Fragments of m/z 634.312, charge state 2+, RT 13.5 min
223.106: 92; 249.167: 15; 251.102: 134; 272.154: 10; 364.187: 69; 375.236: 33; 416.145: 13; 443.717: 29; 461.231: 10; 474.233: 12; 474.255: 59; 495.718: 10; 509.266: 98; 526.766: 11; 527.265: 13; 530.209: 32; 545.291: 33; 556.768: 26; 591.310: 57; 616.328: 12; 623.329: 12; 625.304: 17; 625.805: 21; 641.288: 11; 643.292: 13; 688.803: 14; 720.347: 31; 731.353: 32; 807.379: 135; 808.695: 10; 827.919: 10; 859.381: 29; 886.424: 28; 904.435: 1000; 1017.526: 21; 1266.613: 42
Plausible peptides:
- SYLPSETDISR (prob. 99%)
PTMs: none; Elemental formula: C54H86N14O21; Monoisotopic mass: 1266.6092 Da; Bonds covered: 6 of 10; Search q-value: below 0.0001; From protein: 1-phosphatidylinositol 3-phosphate 5-kinase FAB1 (FAB1, P34756); Protein positions: 1479-1489; Protein's organism: Saccharomyces cerevisiae; Observed mass: 1266.609 Da
Fragment annotation: 223.106 [a2] | 251.102 [b2] | 364.187 [b3] | 375.236 [y3] | 443.717 [y8-H2O 2+] | 461.231 [b4] | 509.266 [y9 2+] | 530.209 [int. PSETD] | 591.310 [y5] | 625.304 [precursor-H2O 2+] | 625.805 [precursor-NH3 2+] | 643.292 [int. PSETDI] | 720.347 [y6] | 807.379 [y7] | 886.424 [y8-H2O] | 904.435 [y8] | 1017.526 [y9]

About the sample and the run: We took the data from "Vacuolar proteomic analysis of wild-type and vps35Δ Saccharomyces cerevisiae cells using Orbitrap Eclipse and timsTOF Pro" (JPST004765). The biological material was derived from Saccharomyces cerevisiae. Sample conditions: strain: BY4741; material: isolated vacuoles; genotype: wild type; time: stationary phase. Digestion protease: trypsin.